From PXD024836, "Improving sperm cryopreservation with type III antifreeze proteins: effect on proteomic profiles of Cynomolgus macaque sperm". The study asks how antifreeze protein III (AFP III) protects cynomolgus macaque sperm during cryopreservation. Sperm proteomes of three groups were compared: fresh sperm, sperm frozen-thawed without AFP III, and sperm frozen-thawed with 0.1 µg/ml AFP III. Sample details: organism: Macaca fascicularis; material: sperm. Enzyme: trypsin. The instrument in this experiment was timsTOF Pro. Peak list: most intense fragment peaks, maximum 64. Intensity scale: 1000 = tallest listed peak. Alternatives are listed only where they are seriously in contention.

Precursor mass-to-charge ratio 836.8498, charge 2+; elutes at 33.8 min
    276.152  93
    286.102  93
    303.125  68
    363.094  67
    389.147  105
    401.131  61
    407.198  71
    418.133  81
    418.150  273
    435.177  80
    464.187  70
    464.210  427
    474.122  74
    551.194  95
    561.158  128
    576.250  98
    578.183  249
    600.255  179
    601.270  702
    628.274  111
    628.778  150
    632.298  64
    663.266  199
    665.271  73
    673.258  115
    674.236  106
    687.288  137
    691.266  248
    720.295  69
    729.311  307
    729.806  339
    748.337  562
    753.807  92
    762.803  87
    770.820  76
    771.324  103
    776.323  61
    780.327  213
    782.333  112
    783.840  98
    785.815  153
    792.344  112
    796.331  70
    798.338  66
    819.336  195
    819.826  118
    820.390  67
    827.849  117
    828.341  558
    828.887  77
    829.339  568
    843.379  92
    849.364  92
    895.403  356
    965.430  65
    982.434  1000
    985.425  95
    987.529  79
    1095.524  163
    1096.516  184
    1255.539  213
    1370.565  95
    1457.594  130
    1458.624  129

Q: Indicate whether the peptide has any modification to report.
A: Yes. Modification(s): carbamidomethylation on C5.

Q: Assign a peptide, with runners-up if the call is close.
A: NTSDC(+57.02)ISFFHGMEK
Reliability: secure

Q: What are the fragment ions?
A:
y8 982.43
y5 601.27
y6 748.34
precursor-NH3^2 828.34
y4 464.21
y7 895.40
y12^2 isotope 729.81
y12^2 729.31
b4 418.15
b5 578.18
b6 691.27
y10 1255.54
a6 663.27
y9 1095.52
y10^2 isotope 628.78
y12 1457.59
b5-NH3 561.16
precursor-H2O^2 827.85
b6-H2O 673.26
y10^2 628.27
b6-NH3 674.24
DC(+57.02)I internal 389.15
y13-NH3^2 771.32
y11 1370.57
y2 276.15
b3-NH3 286.10
y13-H2O^2 770.82
y3 407.20
y12-H2O^2 720.30
b3 303.13
SDC(+57.02) internal 363.09
y8-NH3 965.43
b4-NH3 401.13

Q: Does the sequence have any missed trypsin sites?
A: Zero.